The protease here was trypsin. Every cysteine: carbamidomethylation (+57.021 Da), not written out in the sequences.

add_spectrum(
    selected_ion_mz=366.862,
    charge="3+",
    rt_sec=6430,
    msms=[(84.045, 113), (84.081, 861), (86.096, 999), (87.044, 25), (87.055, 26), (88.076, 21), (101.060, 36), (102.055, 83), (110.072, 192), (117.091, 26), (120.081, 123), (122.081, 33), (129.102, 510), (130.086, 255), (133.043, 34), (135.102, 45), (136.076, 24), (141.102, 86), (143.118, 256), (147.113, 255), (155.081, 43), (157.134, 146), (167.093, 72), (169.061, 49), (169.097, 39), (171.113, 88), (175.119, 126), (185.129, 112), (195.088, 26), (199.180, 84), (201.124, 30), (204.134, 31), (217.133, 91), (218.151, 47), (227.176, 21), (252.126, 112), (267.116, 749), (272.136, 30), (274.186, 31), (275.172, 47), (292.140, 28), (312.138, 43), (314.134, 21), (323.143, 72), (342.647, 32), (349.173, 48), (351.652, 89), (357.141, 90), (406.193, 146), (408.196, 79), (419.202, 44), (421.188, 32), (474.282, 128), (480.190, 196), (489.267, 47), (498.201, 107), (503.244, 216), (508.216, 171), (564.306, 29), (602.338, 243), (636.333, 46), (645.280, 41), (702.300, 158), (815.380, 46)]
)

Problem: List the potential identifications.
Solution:
  VALIGHSGCGK	near certain, 99%

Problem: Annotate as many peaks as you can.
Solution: immonium L/I at 86.096, immonium K-NH3 at 84.081, y1-H2O at 129.102, a2 at 143.118, y1-NH3 at 130.086, y1 at 147.113, immonium H at 110.072, y5 at 508.216, y7 at 702.300, y7²⁺ at 351.652, b2 at 171.113, y8²⁺ at 408.196, y6²⁺ at 323.143, y8 at 815.380, y6 at 645.280, immonium C(cam) at 133.043, y7-H2O²⁺ at 342.647, y4 at 421.188, y2 at 204.134, y6-H2O²⁺ at 314.134

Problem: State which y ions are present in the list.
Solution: y1, y2, y4, y5, y6, y7 and y8.

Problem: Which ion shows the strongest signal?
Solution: Identity of m/z 86.096: immonium L/I - the immonium ion of leucine or isoleucine.